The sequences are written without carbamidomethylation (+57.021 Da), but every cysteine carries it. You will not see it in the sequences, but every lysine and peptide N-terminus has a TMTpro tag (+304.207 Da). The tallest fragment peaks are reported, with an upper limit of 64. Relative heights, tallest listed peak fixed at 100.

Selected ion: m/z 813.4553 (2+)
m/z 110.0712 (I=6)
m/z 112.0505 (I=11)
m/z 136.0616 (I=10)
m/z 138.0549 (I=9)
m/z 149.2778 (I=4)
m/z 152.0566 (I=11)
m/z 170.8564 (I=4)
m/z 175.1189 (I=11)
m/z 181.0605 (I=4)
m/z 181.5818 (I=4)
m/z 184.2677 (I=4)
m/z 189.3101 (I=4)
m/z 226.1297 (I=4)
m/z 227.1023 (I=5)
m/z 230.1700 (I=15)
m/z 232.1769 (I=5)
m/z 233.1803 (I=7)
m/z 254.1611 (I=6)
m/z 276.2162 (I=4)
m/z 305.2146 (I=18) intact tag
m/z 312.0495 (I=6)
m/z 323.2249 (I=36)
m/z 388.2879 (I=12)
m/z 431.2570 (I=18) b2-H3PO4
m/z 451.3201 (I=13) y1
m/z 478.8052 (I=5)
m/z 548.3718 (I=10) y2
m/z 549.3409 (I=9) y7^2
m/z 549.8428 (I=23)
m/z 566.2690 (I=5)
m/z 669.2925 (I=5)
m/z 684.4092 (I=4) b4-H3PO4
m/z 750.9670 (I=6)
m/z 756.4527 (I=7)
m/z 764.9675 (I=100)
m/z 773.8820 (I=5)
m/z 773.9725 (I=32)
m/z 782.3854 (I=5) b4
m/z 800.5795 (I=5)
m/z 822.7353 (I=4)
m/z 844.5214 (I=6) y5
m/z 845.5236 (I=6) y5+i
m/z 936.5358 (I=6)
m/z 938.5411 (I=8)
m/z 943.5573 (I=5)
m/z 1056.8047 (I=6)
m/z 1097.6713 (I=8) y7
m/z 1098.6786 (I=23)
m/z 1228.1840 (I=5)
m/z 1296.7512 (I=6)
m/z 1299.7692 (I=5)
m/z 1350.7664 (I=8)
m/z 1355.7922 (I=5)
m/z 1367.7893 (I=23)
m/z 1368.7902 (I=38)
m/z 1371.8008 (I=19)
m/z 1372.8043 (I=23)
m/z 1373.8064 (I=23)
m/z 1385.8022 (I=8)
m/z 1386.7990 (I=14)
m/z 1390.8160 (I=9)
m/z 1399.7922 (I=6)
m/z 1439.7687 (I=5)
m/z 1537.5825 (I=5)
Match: GS[+79.9663]PRPQAPK, 90%
Modified residues: phosphorylation on S2; Precursor mass error: +0.8 ppm; Explained intensity: 14%; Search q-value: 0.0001; Protein: Nucleolar and coiled-body phosphoprotein 1 (NOLC1, Q14978); Position in protein: 537-545; Order taken from the database: G1-S2, P3-R4, P5-A7

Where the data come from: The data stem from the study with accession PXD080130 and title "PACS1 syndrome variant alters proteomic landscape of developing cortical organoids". Species of origin: Homo sapiens. Sample details: material: cortical organoids. Proteins were cut into peptides with trypsin. Spectra were recorded on Orbitrap Fusion Lumos using HCD fragmentation.